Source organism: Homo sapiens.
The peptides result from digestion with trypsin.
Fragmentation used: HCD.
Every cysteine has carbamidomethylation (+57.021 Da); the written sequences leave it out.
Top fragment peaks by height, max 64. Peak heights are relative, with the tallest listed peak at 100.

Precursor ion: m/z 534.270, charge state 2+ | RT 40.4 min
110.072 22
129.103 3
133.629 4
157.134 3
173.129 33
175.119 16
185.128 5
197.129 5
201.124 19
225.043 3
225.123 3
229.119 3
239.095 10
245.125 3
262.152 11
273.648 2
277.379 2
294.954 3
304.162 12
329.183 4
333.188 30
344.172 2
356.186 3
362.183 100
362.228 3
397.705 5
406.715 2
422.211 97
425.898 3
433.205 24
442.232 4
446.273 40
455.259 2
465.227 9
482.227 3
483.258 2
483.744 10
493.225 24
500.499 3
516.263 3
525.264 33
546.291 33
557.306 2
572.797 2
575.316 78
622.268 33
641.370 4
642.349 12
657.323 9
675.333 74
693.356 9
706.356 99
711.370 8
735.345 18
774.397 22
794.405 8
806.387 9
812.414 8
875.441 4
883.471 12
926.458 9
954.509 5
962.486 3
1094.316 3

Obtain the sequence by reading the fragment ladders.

A neutral mass of 1066.525 Da follows from the precursor at m/z 534.270 with charge 2+.

y series | from C-terminus | start H2O + H+ (19.018):
y1 175.119: +156.101 = R
y2 262.152: +87.033 = S
y3 333.188: +71.036 = A
y4 446.273: +113.085 = L/I
y5 575.316: +129.043 = E
y6 706.356: +131.040 = M
Remainder from the last y ion to MH+: 361.18 = a gap of unknown composition

The b-ion series, read from the N-terminus, with a start of 1.007 (one proton):
b? 225.123: +224.116 = a gap of unknown composition
b? 362.183: +137.060 = H
b? 493.225: +131.042 = M
b? 622.268: +129.043 = E
b? 735.345: +113.077 = L/I
b? 806.387: +71.042 = A
Beyond the last b ion, up to the whole peptide (MH+, less water): 243.14 = possibly D + K, or R + S (order not shown)

So far the sequence reads <224.116>HMELASR, with masses in place of the unread parts. L stands for leucine or isoleucine, which have the same mass.

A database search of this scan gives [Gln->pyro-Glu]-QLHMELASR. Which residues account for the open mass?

224.116: [Gln->pyro-Glu]-QL, 224.116 by calculation
Total: 1066.523 Da calculated, 1066.525 Da from the precursor.

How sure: 0.99
What each peak is: imm. H 110.072, int. LA-CO 157.134, y1 175.119, int. LA 185.128, a2 197.129, b2 225.123, y2-NH3 245.125, y2 262.152, y3 333.188, b3-H2O 344.172, b3 362.183, y7++ 422.211, y4 446.273, a4 465.227, b4 493.225, parent-H2O++ 525.264, y5-H2O 557.306, y5 575.316, b5 622.268, y6 706.356, b6 735.345, b7 806.387